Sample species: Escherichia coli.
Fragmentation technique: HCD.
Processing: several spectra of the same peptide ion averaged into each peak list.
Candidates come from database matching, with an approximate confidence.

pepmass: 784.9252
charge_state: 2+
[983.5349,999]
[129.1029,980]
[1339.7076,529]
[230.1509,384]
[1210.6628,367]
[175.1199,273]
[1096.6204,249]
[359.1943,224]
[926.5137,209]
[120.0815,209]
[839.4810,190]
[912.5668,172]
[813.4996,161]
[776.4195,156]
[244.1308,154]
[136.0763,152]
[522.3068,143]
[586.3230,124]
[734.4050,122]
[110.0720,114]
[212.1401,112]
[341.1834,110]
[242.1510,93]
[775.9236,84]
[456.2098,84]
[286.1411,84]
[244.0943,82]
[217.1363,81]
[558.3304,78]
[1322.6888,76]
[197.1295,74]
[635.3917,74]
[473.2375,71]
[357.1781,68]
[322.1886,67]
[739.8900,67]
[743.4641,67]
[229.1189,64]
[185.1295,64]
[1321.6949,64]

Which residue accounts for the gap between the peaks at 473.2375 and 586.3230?
gap=113.0855; residue=leucine or isoleucine (L/I); residue mass=113.0841

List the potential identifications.
1) TKENLGSGFISLFR (99%)

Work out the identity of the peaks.
  120.08 Imm-F
  175.12 y1
  212.14 b2-H2O
  230.15 b2
  244.09 internal EN
  322.19 y2
  341.18 b3-H2O
  357.18 b7-NH3++
  359.19 b3
  456.21 b4-NH3
  473.24 b4
  522.31 y4
  558.33 a5
  586.32 b5
  635.39 y5
  734.41 y13++
  775.92 prec-H2O++
  776.42 prec-NH3++
  839.48 y7
  926.51 y8
  983.53 y9
  1096.62 y10
  1210.66 y11
  1321.69 y12-H2O
  1322.69 y12-NH3
  1339.71 y12